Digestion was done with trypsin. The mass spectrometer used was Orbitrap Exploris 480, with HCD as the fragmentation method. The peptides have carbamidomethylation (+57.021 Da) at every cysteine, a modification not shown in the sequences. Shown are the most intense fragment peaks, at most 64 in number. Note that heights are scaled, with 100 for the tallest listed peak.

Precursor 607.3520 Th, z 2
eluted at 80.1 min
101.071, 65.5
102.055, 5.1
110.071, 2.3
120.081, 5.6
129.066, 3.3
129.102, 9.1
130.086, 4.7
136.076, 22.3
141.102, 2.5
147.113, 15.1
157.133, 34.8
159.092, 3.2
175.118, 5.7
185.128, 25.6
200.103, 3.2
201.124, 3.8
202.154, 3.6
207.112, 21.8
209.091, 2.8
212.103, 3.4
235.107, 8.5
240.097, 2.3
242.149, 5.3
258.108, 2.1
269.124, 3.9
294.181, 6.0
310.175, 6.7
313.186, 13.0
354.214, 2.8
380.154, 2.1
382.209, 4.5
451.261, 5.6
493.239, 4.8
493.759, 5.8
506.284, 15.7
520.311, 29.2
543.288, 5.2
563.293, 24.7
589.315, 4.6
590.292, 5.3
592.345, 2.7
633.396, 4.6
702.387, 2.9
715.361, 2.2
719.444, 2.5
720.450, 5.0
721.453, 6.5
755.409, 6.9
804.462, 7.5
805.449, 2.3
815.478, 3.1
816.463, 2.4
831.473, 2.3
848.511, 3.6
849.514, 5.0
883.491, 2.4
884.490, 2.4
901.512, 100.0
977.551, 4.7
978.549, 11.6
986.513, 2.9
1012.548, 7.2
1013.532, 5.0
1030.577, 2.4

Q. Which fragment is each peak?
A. 101.071 imm. Q, 129.102 y1-H2O, 130.086 y1-NH3, 136.076 imm. Y, 147.113 y1, 157.133 a2, 185.128 b2, 242.149 int. LQ, 269.124 int. PGN, 310.175 y2, 313.186 b3, 382.209 int. PGNL, 451.261 y8++, 520.311 y4, 563.293 b6-H2O, 592.345 int. PGNLPL, 633.396 y5, 804.462 y7, 884.490 y8-NH3, 901.512 y8, 1012.548 y9-NH3

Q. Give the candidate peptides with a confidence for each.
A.
1) ALQPGNLPLYK, probability 99%